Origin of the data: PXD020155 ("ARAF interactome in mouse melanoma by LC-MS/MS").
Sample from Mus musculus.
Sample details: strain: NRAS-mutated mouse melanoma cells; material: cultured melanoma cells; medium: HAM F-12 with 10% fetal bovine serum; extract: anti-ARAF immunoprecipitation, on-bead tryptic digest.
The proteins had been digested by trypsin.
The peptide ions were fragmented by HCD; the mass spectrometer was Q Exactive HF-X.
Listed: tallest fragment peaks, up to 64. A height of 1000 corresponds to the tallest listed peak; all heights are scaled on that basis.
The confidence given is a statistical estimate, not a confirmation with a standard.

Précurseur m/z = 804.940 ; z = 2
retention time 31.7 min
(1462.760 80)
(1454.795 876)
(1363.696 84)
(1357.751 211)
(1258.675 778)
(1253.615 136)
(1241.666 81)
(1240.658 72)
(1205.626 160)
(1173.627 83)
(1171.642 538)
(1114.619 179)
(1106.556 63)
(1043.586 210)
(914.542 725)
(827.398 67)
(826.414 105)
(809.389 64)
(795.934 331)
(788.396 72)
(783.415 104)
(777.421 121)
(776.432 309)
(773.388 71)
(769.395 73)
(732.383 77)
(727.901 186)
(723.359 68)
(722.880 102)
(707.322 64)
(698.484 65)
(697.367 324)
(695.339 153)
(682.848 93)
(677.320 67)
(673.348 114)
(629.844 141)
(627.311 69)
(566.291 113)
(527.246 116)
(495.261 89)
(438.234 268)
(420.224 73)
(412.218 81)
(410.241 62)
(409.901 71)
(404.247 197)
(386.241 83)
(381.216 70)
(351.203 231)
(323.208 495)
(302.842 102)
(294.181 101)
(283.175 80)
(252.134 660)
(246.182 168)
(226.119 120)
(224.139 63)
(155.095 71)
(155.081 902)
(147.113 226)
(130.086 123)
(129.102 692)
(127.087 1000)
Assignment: GPPVSGAEPSRAVGTVK (near certain)
Modifications: none
Chemical formula: C69H117N21O23
Calculated monoisotopic mass: 1607.8631 Da
Intensity explained: 83%
Bond coverage: 12 of 16
Source protein: Serine/threonine-protein kinase A-Raf (Araf, P04627)
Protein positions: 6-22
Taxon: Mus musculus
Identified fragments:
(1462.760 80) [b16]
(1454.795 876) [y15]
(1363.696 84) [b15]
(1357.751 211) [y14]
(1258.675 778) [y13]
(1253.615 136) [n/a]
(1241.666 81) [y13-H2O iso1]
(1240.658 72) [y13-H2O]
(1205.626 160) [b13]
(1173.627 83) [n/a]
(1171.642 538) [y12]
(1114.619 179) [y11]
(1106.556 63) [b12]
(1043.586 210) [y10]
(914.542 725) [y9]
(827.398 67) [n/a]
(826.414 105) [n/a]
(809.389 64) [n/a]
(795.934 331) [parent-H2O++]
(788.396 72) [n/a]
(783.415 104) [n/a]
(777.421 121) [n/a]
(776.432 309) [y16++]
(773.388 71) [n/a]
(769.395 73) [n/a]
(732.383 77) [n/a]
(727.901 186) [y15++]
(723.359 68) [n/a]
(722.880 102) [b16-H2O++]
(707.322 64) [n/a]
(698.484 65) [n/a]
(697.367 324) [n/a]
(695.339 153) [b8]
(682.848 93) [n/a]
(677.320 67) [b8-H2O]
(673.348 114) [b15-H2O++]
(629.844 141) [y13++]
(627.311 69) [n/a]
(566.291 113) [b7]
(527.246 116) [n/a]
(495.261 89) [b6]
(438.234 268) [b5]
(420.224 73) [b5-H2O]
(412.218 81) [PVSGA internal]
(410.241 62) [a5]
(409.901 71) [n/a]
(404.247 197) [y4]
(386.241 83) [y4-H2O]
(381.216 70) [n/a]
(351.203 231) [b4]
(323.208 495) [a4]
(302.842 102) [n/a]
(294.181 101) [PPV internal]
(283.175 80) [n/a]
(252.134 660) [b3]
(246.182 168) [y2]
(226.119 120) [n/a]
(224.139 63) [a3]
(155.095 71) [n/a]
(155.081 902) [b2]
(147.113 226) [y1]
(130.086 123) [y1-NH3]
(129.102 692) [y1-H2O]
(127.087 1000) [a2]